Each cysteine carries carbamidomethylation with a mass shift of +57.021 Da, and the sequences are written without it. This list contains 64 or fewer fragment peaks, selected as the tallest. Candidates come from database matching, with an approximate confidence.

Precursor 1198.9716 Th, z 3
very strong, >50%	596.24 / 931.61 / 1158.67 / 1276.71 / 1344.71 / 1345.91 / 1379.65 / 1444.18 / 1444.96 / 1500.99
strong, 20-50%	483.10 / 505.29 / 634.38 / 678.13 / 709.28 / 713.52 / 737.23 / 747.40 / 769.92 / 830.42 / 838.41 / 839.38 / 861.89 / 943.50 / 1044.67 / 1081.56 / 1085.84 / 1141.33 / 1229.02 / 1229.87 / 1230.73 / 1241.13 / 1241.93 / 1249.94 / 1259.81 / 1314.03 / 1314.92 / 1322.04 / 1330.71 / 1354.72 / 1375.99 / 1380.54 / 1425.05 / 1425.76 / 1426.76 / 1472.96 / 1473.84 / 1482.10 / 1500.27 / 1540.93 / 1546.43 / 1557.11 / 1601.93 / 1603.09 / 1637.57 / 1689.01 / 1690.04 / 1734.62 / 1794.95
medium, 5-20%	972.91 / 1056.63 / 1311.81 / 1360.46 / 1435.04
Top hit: [Gln->pyro-Glu]-QLEEILEMKQEALLAAISEKDANIALLELSASK
Reliability: 99%
Modifications: cyclisation to pyroglutamate on the N-terminus
Molecular formula: C158H268N38O54S
Theoretical neutral mass: 3593.9114 Da
Error: -5.1 ppm
Share of listed intensity explained: 67%
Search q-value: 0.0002
Observed mass: 3593.893 Da
Residues whose order the peaks leave open: Q1-E3, Q10-E11, A16-I17, A25-L26, L29-K33
Explained peaks:
1344.71: y(13)
1444.18: y(27)++
1379.65: y(26)++
596.24: b(5)
1345.91: y(13) iso1
931.61: y(9)
1158.67: y(11)
1472.96: y(14)
709.28: b(6)
769.92: b(13)++
1229.87: y(12)
1690.04: y(16) iso1
1689.01: y(16)
483.10: b(4)
1473.84: y(14) iso1
1249.94: y(24)++
1314.03: y(25)++
838.41: b(7)
505.29: y(5)
1426.76: b(12) iso1
1425.76: b(12)
713.52: b(12)++
1044.67: y(10)
1557.11: y(29)++
1500.27: y(28)++
1230.73: y(12) iso1
1601.93: y(15)
634.38: y(6)
747.40: y(7)
1425.05: b(26)++
1603.09: y(15) iso1
737.23: y(14)++
1081.56: y(30)+++
678.13: b(11)++
1085.84: y(21)++
1354.72: b(11)
839.38: b(7) iso1
861.89: b(15)++
972.91: y(19)++

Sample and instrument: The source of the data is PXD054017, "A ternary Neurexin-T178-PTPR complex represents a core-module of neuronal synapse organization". The study covers Mus musculus and Rattus norvegicus. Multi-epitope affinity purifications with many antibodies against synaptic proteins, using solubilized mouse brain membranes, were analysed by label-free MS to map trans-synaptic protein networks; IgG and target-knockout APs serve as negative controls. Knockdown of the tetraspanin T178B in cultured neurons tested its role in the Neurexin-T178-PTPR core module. Recorded for this sample: material: brain membrane fraction; treatment: affinity purification with anti-NRX1A; method: Orbitrap Elite, CID top10. Protease: trypsin. Spectra were acquired by CID fragmentation. The fragment scans are low resolution (about ±0.5 m/z).